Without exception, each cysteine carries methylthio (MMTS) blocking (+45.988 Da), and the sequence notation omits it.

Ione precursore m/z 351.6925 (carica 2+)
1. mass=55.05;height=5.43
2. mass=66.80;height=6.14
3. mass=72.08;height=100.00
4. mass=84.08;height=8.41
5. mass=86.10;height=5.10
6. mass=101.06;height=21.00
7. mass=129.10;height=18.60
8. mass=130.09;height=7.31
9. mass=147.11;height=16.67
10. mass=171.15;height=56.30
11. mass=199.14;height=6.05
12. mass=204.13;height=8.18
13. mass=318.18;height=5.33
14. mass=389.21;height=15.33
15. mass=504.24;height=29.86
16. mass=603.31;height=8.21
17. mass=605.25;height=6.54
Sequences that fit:
#1 VVDAGNK [99%]
Modified residues: none | Formula: C29H51N9O11 | Theoretical neutral mass: 701.3708 Da | Precursor mass error: -0.5 ppm | Bond coverage: 5 of 6 | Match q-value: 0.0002 | Protein match: Large ribosomal subunit protein uL10 (RPP0, P05317) | Position in protein: 158-164 | Taxon: Saccharomyces cerevisiae | Observed mass: 701.370 Da
Fragment assignments: 72.08 is imm(V), 84.08 is imm(K-NH3), 129.10 is y1-H2O, 130.09 is y1-NH3, 147.11 is y1, 171.15 is a2, 199.14 is b2, 318.18 is y3, 389.21 is y4, 504.24 is y5, 603.31 is y6

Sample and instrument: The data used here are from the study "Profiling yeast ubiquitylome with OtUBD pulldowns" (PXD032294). The sample derives from Saccharomyces cerevisiae. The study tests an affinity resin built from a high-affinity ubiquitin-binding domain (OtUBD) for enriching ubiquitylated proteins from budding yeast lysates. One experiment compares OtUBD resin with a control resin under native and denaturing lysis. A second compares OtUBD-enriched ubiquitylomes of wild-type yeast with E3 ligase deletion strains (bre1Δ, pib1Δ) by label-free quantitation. Experimental condition: material: whole cell lysate, affinity pulldown eluate; medium: YPD; time: mid-exponential phase. Proteins were proteolysed with trypsin. MS/MS acquired on Q Exactive.